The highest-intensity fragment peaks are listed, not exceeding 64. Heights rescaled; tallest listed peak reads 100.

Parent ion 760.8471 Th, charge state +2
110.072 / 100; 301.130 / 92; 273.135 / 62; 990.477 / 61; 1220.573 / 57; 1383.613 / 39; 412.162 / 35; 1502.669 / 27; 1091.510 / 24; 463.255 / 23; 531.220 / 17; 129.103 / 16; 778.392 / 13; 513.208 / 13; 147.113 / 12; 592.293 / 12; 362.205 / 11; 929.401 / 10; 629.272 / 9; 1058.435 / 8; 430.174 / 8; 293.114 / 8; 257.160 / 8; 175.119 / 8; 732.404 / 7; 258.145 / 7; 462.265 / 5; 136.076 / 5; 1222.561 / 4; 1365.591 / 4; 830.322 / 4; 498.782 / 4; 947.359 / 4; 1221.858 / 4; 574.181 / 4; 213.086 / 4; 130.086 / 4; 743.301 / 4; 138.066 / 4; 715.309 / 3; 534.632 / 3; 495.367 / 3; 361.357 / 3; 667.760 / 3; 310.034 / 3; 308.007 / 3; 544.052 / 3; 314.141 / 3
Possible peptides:
#1 HYETPDSVETSQK 0.99
Calculated monoisotopic mass: 1519.6791 Da
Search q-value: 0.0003
Order taken from the database: P5-D6, S11-Q12
Fragment ions:
110.072 / 100 "H immonium"; 301.130 / 92 "b2"; 273.135 / 62 "a2"; 990.477 / 61 "y9"; 1220.573 / 57 "y11"; 1383.613 / 39 "y12"; 412.162 / 35 "b3-18"; 1502.669 / 27 "?"; 1091.510 / 24 "y10"; 463.255 / 23 "y4"; 531.220 / 17 "b4"; 129.103 / 16 "y1-18"; 778.392 / 13 "y7"; 513.208 / 13 "b4-18"; 147.113 / 12 "y1"; 592.293 / 12 "y5"; 362.205 / 11 "y3"; 929.401 / 10 "b8"; 629.272 / 9 "?"; 1058.435 / 8 "b9"; 430.174 / 8 "b3"; 293.114 / 8 "int YE"; 257.160 / 8 "y2-18"; 175.119 / 8 "?"; 732.404 / 7 "?"; 258.145 / 7 "y2-17"; 462.265 / 5 "?"; 136.076 / 5 "Y immonium"; 1222.561 / 4 "?"; 1365.591 / 4 "y12-18"; 830.322 / 4 "b7"; 498.782 / 4 "?"; 947.359 / 4 "?"; 1221.858 / 4 "?"; 574.181 / 4 "?"; 213.086 / 4 "int PD"; 130.086 / 4 "y1-17"; 743.301 / 4 "b6"; 138.066 / 4 "?"; 715.309 / 3 "a6"; 534.632 / 3 "?"; 495.367 / 3 "?"; 361.357 / 3 "?"; 667.760 / 3 "?"; 310.034 / 3 "?"; 308.007 / 3 "?"; 544.052 / 3 "?"; 314.141 / 3 "?"

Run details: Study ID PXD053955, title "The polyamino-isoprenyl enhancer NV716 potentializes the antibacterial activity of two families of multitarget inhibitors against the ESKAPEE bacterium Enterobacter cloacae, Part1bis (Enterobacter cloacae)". The sample derives from Enterobacter cloacae. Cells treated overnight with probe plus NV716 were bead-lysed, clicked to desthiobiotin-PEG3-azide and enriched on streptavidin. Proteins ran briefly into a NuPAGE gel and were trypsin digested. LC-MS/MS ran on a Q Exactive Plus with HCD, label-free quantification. Cleaved with trypsin. For these measurements the instrument was Q Exactive Plus. Note that fragments of known charge are reported as if singly charged.